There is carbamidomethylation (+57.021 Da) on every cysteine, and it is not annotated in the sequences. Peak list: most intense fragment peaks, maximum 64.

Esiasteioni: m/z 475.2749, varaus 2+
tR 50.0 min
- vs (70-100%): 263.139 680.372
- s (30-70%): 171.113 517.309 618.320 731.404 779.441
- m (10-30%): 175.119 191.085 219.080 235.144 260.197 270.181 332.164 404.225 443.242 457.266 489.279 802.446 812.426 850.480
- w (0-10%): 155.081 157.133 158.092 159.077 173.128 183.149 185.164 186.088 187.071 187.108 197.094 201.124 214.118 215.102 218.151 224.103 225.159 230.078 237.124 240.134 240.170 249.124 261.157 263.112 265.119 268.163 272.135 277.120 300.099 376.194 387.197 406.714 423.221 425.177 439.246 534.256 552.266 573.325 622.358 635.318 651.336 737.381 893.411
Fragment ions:
175.119 → y1
404.225 → y3
517.309 → y4
680.372 → y5
779.441 → y6
850.480 → y7
171.113 → b2
270.181 → b3
158.092 → y1-NH3
387.197 → y3-NH3
235.144 → int(VY-CO)
263.139 → int(VY)
Best match: VAVYITQR
Posterior probability: 0.99
Formula: C43H72N12O12
Species: Aquifex aeolicus
Neutral mass: 948.535 Da
Stretches of unproven order: T6-Q7

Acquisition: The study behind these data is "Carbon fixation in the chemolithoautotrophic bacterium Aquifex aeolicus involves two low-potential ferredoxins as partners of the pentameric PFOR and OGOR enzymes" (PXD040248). Source species: Aquifex aeolicus. Conditions of this sample: strain: VF5; material: cells; medium: SME mineral medium with thiosulfate under H2/CO2; time: late exponential phase; extract: total protein extract (5% SDS), S-Trap digestion. Proteins were subjected to digestion with trypsin. MS instrument: Q Exactive | fragmentation: HCD.